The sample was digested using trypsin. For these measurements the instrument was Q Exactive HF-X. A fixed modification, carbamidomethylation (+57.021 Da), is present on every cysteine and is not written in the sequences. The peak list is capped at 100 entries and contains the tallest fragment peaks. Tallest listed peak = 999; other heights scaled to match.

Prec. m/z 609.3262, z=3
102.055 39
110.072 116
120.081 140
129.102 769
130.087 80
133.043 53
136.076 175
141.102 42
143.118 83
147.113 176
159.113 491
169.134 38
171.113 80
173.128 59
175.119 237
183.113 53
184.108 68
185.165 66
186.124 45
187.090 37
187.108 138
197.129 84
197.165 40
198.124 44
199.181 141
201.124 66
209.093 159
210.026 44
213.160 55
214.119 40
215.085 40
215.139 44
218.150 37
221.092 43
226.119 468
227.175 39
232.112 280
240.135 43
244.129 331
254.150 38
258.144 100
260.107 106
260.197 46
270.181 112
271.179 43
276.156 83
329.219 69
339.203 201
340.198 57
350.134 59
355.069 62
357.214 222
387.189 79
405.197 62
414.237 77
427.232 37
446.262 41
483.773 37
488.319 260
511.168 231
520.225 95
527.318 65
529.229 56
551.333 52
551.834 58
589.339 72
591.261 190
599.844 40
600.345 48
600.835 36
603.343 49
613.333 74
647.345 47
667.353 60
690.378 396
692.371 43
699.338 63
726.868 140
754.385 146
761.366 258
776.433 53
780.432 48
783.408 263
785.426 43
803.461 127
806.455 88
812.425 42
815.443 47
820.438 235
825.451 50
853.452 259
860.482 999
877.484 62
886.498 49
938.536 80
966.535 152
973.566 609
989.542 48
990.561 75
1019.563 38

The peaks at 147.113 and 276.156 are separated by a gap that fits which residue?
The residue matching the gap of 129.043 is glutamate (E), residue mass 129.043.

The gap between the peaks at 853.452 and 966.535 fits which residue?
The gap amounts to 113.083; the matching residue is leucine or isoleucine (L/I) at residue mass 113.084.

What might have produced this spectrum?
SVAGRPGEVIVAVADEEK
Confidence: 0.99
Alternative assignments: none

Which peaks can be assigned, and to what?
y_1 147.113
y_2 276.156
y_3 405.197
y_4 520.225
y_5 591.261
y_7 761.366
y_16++ 820.438
b_2 187.108
b_3 258.144
b_8 754.385
b_9 853.452
b_9++ 427.232
b_10 966.535
b_10++ 483.773
y_1-H2O 129.102
y_1-NH3 130.087
y_3-H2O 387.189
b_3-H2O 240.135
a_2 159.113
a_10 938.536
int VAV 270.181
imm E 102.055

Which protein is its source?
UspA domain-containing protein (DPMN_004536, A0A9D4MSU4, Dreissena polymorpha), residues 106 to 123.

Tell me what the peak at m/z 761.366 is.
The peak at m/z 761.366 comes from y_7, that is, the last 7 residues (AVADEEK), charge 1+.